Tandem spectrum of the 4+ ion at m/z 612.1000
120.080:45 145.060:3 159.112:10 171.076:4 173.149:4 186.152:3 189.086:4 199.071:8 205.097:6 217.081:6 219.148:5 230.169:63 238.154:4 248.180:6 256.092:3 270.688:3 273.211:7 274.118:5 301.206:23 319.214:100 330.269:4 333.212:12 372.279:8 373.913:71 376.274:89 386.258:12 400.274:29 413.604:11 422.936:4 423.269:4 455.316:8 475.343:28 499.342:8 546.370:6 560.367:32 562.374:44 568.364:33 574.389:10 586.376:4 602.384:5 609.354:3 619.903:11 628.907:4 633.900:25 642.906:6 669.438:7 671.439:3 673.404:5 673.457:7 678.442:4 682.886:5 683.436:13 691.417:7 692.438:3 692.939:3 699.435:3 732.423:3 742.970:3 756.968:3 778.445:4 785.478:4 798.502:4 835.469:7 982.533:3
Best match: [TMT6plex]-AVVS[Phospho]PPK[TMT6plex]FVFGSESVK[TMT6plex] (near certain)
Chemical formula: C103[13C]12H185N21[15N]3O31P | Share of listed intensity explained: 61% | Bond coverage: 12 of 15 | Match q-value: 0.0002 | Precursor neutral mass: 2444.371 Da
Fragment annotation:
120.08: imm F
145.06: internal-GS
189.09: internal-SE-CO
199.07: internal-SE-H2O
205.10: internal-FG
217.08: internal-SE
230.17: tag ion
273.21: a1+
301.21: b1+
372.28: a2+
376.27: y1+
400.27: b2+
455.32: internal-PK[TMT6plex]
475.34: y2+
499.34: b3+
560.37: b7-H3PO4++
562.37: y3+
568.36: b4-H3PO4+
602.38: internal-PK[TMT6plex]F
609.35: b7++
633.90: b8-H3PO4++
673.40: y4-H2O+
682.89: b8++
683.44: b9-H3PO4++
691.42: y4+
699.44: internal-PPK[TMT6plex]F
732.42: b9++
756.97: b10-H3PO4++
778.45: y5+
785.48: b11-H3PO4++
798.50: internal-PPK[TMT6plex]FV
835.47: y6+
982.53: y7+

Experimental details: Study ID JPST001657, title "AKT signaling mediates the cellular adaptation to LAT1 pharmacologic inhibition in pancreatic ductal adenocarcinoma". Sample organism: Homo sapiens. Protease for the digest: trypsin. The measurements were made on Q Exactive.